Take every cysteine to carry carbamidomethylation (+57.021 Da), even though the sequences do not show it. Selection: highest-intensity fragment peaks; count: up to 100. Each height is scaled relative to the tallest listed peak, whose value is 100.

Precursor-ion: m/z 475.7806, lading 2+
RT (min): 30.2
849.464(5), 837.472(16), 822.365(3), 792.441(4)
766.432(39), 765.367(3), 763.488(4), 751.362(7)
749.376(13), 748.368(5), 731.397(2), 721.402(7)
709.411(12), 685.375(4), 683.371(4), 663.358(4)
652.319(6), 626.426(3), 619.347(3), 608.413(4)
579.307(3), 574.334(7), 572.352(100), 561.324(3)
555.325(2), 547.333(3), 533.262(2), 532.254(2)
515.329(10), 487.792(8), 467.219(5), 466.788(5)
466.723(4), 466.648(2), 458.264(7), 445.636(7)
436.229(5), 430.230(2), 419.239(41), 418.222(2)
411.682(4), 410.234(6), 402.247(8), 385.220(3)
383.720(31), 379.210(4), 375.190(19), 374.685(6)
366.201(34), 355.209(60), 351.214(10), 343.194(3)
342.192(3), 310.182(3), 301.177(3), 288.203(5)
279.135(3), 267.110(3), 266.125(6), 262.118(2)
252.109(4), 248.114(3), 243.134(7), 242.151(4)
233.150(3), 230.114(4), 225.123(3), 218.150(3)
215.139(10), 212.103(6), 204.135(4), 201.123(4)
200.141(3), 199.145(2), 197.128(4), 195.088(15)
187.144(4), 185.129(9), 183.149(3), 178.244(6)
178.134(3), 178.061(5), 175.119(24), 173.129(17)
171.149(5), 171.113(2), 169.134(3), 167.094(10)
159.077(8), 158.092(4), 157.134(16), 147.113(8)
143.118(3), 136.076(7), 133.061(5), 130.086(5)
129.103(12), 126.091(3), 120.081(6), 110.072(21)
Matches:
  GIAHGNLLR, probability 75%
Precursor neutral mass: 949.547 Da
Peak labels:
572.352 y5
355.209 y6^2+
175.119 y1
110.072 Imm-H
709.411 y6
351.214 a4
515.329 y4
266.125 int(AHG)
436.229 b5
288.203 y2
158.092 y1-NH3
379.210 b4
242.151 b3
663.358 b7
143.118 a2
418.222 b5-H2O
171.113 b2
555.325 y5-NH3

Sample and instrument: Species of origin: Moorella thermoacetica ATCC 39073. Proteins were cut into peptides with trypsin. Instrument: Orbitrap Fusion Lumos; fragmentation: HCD.